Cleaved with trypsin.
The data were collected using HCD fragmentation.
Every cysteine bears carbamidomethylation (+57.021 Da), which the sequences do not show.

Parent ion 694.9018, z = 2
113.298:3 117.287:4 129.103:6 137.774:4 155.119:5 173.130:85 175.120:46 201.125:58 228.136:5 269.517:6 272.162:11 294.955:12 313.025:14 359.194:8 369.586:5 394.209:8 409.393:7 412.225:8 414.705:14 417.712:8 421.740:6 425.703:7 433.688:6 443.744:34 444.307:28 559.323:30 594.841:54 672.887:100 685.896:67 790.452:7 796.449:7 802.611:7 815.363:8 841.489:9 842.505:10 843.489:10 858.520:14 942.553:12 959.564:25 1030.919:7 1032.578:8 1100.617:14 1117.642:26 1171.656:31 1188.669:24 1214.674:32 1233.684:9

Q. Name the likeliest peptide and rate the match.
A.
- TVASATTAIEIRR (99%)

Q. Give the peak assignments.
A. a2 173.130, y1 175.120, b2 201.125, b3 272.162, b4 359.194, b5-H2O 412.225, y3 444.307, y10²⁺ 559.323, y11²⁺ 594.841, p-H2O²⁺ 685.896, y7-NH3 841.489, y7 858.520, y8-NH3 942.553, y8 959.564, y10-NH3 1100.617, y10 1117.642, y11-NH3 1171.656, y11 1188.669, b12 1214.674

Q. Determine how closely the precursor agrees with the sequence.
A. Compared with the calculated m/z (694.8964), the error amounts to +7.7 ppm.

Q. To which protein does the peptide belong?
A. RalBP1-associated Eps domain-containing protein 1 (REPS1, Q96D71), residues 258 to 270.